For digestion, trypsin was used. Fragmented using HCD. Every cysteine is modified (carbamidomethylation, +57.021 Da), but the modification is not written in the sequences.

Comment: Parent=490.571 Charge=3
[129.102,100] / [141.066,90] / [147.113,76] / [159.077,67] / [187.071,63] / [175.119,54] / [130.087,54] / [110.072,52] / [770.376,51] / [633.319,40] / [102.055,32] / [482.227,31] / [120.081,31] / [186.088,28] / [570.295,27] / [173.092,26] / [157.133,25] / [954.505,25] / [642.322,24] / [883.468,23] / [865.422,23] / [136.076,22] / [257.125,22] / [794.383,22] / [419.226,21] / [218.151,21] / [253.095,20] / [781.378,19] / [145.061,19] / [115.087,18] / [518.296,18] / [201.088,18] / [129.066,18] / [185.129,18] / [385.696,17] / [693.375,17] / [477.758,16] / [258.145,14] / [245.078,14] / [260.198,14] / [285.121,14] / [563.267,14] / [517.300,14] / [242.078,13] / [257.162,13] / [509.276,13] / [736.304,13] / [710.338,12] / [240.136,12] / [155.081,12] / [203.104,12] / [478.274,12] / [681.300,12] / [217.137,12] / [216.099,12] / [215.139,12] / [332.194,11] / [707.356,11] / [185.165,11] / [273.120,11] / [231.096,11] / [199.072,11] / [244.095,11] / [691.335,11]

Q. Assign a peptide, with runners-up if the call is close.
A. ADGSGQAIHDVSGQK (near certain, 99%)

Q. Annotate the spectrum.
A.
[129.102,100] y1-H2O / [141.066,90] n/a / [147.113,76] y1 / [159.077,67] a2 / [187.071,63] b2 / [175.119,54] n/a / [130.087,54] y1-NH3 / [110.072,52] imm H / [770.376,51] y7 / [633.319,40] y6 / [102.055,32] n/a / [482.227,31] n/a / [120.081,31] n/a / [186.088,28] n/a / [570.295,27] y11²⁺ / [173.092,26] n/a / [157.133,25] n/a / [954.505,25] y9 / [642.322,24] y13²⁺ / [883.468,23] y8 / [865.422,23] n/a / [136.076,22] n/a / [257.125,22] int. GQA / [794.383,22] n/a / [419.226,21] y4 / [218.151,21] n/a / [253.095,20] n/a / [781.378,19] n/a / [145.061,19] n/a / [115.087,18] n/a / [518.296,18] y5 / [201.088,18] n/a / [129.066,18] n/a / [185.129,18] n/a / [385.696,17] y7²⁺ / [693.375,17] n/a / [477.758,16] y9²⁺ / [258.145,14] y2-NH3 / [245.078,14] n/a / [260.198,14] n/a / [285.121,14] n/a / [563.267,14] n/a / [517.300,14] n/a / [242.078,13] n/a / [257.162,13] y2-H2O / [509.276,13] n/a / [736.304,13] n/a / [710.338,12] n/a / [240.136,12] n/a / [155.081,12] n/a / [203.104,12] n/a / [478.274,12] n/a / [681.300,12] n/a / [217.137,12] n/a / [216.099,12] a3 / [215.139,12] n/a / [332.194,11] y3 / [707.356,11] n/a / [185.165,11] n/a / [273.120,11] int. SGQ / [231.096,11] n/a / [199.072,11] n/a / [244.095,11] b3 / [691.335,11] n/a

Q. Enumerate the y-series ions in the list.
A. y1, y3, y4, y5, y6, y7, y8, y9, y11 and y13.

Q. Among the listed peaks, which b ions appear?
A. b2 and b3.